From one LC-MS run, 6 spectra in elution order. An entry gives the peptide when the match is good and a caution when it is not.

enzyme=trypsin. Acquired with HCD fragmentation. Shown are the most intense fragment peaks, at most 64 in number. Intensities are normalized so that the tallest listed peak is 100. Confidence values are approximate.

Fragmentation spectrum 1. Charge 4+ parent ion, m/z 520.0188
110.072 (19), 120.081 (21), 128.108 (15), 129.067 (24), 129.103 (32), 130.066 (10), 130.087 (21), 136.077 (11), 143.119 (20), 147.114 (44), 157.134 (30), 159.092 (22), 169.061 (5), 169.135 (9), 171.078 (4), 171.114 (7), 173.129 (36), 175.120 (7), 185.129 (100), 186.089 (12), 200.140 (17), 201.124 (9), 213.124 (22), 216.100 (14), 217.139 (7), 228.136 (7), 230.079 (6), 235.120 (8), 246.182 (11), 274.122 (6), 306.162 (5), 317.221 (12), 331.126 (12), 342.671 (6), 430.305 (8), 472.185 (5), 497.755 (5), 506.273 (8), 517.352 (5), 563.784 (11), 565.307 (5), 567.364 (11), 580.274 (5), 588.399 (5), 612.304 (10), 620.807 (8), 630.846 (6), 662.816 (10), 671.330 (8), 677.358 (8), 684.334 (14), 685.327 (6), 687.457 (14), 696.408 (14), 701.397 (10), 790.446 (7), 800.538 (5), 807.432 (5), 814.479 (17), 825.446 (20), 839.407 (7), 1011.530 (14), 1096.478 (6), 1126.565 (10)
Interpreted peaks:
ion	m/z
y1	147.114
y9	1126.565
y9++	563.784
y10++	612.304
b2	171.114
y1-H2O	129.103
y1-NH3	130.087
b6-H2O	565.307
a2	143.119
PEVSRD internal	684.334
immonium H	110.072
immonium F	120.081
immonium Y	136.077
Proposed sequence: VAPEVSRDPHLFAYSFNK (low, 60%); or something else (low, 40%)

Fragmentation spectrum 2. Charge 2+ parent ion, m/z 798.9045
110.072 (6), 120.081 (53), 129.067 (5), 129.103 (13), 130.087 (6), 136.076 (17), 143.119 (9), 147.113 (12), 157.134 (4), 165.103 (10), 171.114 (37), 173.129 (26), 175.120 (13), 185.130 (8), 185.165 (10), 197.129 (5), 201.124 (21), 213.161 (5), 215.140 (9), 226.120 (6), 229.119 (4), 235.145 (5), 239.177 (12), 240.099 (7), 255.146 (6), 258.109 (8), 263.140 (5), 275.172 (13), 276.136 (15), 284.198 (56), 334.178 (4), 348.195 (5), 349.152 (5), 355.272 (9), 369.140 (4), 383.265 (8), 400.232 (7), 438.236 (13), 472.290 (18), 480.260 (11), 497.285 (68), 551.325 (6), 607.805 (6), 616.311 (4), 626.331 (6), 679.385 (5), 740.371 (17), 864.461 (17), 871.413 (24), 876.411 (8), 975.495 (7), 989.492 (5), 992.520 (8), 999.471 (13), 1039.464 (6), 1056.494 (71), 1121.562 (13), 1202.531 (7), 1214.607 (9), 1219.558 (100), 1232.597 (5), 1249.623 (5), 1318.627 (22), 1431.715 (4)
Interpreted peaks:
ion	m/z
y1	147.113
y3	275.172
y4	438.236
y5	551.325
y6	679.385
y8	864.461
y9	992.520
y10	1121.562
y11	1249.623
b2	201.124
b3	348.195
y1-H2O	129.103
y1-NH3	130.087
y9-NH3	975.495
y11-NH3	1232.597
y11-H2O++	616.311
a2	173.129
LYG internal	334.178
immonium F	120.081
immonium Y	136.076
Proposed sequence: SLFQEQGQQLYGAK (high, 99%)
Mods: none
Elemental formula: C71H109N19O23
Precursor error: +0.0 ppm

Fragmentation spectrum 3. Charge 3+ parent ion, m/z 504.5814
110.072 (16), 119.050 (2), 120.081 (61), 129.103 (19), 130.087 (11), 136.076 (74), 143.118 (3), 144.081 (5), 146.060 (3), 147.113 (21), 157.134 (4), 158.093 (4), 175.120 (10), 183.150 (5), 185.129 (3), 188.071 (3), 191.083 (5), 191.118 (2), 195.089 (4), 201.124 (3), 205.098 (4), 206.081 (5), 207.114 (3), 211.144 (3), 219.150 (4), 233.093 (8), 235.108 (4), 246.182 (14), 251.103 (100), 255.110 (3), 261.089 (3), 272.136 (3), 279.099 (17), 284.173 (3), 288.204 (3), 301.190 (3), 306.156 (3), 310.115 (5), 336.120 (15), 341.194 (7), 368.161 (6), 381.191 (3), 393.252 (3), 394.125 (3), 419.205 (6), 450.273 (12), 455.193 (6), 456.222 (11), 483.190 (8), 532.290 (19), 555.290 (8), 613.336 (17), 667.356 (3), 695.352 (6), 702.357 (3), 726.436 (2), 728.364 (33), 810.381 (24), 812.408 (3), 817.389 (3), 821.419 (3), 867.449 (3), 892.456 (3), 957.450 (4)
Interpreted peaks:
ion	m/z
y1	147.113
y2	284.173
y3	341.194
y4	456.222
y5	555.290
y6	702.357
y7	817.389
b2	272.136
b3	419.205
b4	532.290
b5	695.352
b6	810.381
b7	957.450
y1-H2O	129.103
y1-NH3	130.087
b2-NH3	255.110
a5	667.356
GH internal	195.089
YD-CO internal	251.103
YD internal	279.099
DGH internal	310.115
immonium H	110.072
immonium F	120.081
immonium Y	136.076
Proposed sequence: DRFLYDFVDGHK (high, 99%)
Mods: none
Elemental formula: C70H98N18O20
Precursor error: +1.3 ppm

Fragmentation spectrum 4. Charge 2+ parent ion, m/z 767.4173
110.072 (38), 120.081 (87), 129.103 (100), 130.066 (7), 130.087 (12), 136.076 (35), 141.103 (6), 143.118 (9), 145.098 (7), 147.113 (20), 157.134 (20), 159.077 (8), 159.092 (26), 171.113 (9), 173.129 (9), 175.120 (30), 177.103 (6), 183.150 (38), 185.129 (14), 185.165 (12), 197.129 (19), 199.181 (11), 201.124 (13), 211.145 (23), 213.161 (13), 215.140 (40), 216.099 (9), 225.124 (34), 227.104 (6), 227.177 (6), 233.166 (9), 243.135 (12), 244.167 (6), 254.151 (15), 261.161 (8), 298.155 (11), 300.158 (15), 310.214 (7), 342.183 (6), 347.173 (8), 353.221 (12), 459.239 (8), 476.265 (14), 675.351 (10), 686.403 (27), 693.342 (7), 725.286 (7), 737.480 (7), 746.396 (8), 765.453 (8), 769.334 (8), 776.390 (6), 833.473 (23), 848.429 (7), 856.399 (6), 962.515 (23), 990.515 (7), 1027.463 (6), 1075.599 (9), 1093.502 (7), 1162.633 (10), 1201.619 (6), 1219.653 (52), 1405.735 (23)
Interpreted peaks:
ion	m/z
y1	175.120
y4	476.265
y6	686.403
y7	833.473
y8	962.515
y9	1075.599
y10	1162.633
y11	1219.653
y12	1405.735
b4	459.239
b7	848.429
b2-NH3	298.155
b6-H2O++	342.183
immonium F	120.081
immonium W	159.092
Proposed sequence: KWGSIEFPLPFGR (high, 99%)
Mods: none
Elemental formula: C75H108N18O17
Precursor error: +4.0 ppm

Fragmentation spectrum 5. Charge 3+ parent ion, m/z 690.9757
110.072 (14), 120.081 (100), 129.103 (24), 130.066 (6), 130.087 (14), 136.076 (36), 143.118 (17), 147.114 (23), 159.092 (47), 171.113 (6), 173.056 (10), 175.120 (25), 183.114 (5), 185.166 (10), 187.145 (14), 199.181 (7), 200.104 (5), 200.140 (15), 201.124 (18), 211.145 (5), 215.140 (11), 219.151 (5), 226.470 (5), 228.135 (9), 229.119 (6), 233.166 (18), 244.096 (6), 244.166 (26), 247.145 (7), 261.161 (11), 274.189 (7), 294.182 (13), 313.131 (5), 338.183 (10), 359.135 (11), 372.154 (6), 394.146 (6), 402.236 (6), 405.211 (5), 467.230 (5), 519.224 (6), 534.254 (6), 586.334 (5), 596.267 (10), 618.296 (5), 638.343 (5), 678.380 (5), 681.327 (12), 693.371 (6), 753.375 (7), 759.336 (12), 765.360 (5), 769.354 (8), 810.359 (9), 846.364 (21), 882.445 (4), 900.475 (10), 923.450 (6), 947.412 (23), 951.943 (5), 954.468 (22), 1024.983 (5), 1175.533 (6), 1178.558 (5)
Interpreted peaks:
ion	m/z
y1	175.120
y2	338.183
y3	467.230
y4	596.267
y5	759.336
y6	846.364
y7	947.412
y9	1175.533
b2	173.056
b3	244.096
b4	372.154
b5	519.224
b6	618.296
b7	765.360
FMD internal	394.146
immonium F	120.081
immonium Y	136.076
Proposed sequence: DGAQFVFMDLTSYEEYR (high, 99%)
Mods: none
Elemental formula: C93H131N21O31S
Precursor error: +0.6 ppm

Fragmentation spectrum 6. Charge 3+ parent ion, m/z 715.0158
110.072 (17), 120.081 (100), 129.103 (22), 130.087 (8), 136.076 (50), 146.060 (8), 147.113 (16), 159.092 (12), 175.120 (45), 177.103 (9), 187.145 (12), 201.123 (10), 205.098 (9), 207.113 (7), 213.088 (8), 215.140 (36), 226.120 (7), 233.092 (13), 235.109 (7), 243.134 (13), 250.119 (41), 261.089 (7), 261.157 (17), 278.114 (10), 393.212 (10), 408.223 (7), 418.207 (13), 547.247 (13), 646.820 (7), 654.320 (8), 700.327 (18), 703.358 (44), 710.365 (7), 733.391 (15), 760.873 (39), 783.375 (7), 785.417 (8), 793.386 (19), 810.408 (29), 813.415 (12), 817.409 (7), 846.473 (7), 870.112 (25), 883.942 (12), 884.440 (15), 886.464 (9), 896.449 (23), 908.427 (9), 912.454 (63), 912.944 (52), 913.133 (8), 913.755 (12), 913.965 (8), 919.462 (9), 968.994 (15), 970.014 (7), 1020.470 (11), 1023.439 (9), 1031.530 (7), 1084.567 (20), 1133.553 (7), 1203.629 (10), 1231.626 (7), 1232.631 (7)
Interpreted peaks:
ion	m/z
y1	147.113
y2	261.157
y3	408.223
y6	733.391
y7	846.473
b2	278.114
y1-H2O	129.103
y1-NH3	130.087
b2-NH3	261.089
a2	250.119
immonium H	110.072
immonium F	120.081
immonium Y	136.076
immonium W	159.092
Proposed sequence: NYSFIDWAHYLPDIFNK (fairly high, 90%)
Mods: none
Elemental formula: C104H139N23O27
Precursor error: +2.1 ppm